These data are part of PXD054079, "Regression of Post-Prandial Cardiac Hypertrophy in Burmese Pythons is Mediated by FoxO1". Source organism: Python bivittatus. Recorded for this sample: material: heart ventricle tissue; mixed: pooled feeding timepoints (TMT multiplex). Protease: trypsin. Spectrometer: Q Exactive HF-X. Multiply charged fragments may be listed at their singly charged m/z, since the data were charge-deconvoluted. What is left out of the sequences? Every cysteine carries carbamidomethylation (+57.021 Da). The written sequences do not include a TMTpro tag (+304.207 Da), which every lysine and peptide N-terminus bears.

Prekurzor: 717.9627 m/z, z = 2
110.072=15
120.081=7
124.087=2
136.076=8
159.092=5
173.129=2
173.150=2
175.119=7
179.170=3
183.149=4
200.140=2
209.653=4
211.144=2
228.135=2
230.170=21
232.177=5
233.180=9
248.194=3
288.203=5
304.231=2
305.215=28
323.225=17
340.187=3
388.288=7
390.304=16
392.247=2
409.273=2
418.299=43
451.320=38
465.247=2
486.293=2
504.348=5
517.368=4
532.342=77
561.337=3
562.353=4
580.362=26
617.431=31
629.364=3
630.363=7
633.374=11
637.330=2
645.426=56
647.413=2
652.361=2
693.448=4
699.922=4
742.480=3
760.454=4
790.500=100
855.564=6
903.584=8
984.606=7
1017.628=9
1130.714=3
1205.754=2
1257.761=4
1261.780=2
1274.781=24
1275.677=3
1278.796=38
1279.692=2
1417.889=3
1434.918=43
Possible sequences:
* LNIPIEK: 70%
* LNLPIEK: 15%
* INIPLEK: 15%
Leucine and isoleucine cannot be told apart here.
Fragment assignments (top candidate):
y4	790.50
b2	532.34
b3	645.43
precursor	1434.92
b1	418.30
y1	451.32
a3	617.43
intact tag	305.22
y2	580.36
a1	390.30
y6	1017.63
y5	903.58
b6	984.61
b5	855.56
a2	504.35
y3	693.45
y2-H2O	562.35
int. IP-CO	183.15
int. PIE	340.19
b4	742.48
int. IP	211.14
int. NI-CO	200.14
int. NI	228.14